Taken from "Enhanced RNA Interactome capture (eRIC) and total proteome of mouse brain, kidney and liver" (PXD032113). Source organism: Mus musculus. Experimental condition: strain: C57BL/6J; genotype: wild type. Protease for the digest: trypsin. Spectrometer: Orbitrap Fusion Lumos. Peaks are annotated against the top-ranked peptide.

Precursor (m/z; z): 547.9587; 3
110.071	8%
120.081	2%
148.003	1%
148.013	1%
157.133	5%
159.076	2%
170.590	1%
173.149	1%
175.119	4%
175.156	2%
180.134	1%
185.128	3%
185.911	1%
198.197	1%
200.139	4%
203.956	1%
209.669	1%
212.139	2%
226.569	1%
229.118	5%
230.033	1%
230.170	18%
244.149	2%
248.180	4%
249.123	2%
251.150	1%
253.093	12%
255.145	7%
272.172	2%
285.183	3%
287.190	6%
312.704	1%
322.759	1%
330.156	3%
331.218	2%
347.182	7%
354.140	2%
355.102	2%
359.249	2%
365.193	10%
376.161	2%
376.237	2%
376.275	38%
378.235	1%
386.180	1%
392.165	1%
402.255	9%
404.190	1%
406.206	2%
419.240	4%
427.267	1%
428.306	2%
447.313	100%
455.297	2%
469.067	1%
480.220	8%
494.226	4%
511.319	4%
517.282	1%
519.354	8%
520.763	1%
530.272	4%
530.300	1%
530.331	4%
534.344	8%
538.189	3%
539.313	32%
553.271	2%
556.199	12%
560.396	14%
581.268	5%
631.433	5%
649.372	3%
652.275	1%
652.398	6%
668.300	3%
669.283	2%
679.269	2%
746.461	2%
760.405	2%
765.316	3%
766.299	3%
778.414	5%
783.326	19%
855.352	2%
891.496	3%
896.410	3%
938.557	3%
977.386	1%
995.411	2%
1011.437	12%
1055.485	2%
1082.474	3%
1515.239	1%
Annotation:
y1	376.275
y2	447.313
y3	560.396
y4	631.433
y5	746.461
b3	365.193
b4	480.220
b5	581.268
b6	668.300
b7	783.326
b7^2	392.165
b8	896.410
b9	1011.437
b10	1082.474
y1-NH3	359.249
b3-H2O	347.182
b7-H2O	765.316
b7-NH3	766.299
a2	200.139
a5	553.271
int. AI-CO	157.133
int. AI	185.128
int. DL	229.118
int. IH	251.150
int. HD	253.093
int. HDT	354.140
H immonium	110.071
intact tag	230.170
Peptide call: NIHDTSDLDAIAK[TMT6plex]
Confidence: 99%
Precursor error: -1.8 ppm
Explained intensity: 59%
Cleavages seen: 10 of 12
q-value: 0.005
From protein: Constitutive coactivator of PPAR-gamma-like protein 1 (FAM120A, Q6A0A9)
Organism: Mus musculus
Observed mass: 1640.854 Da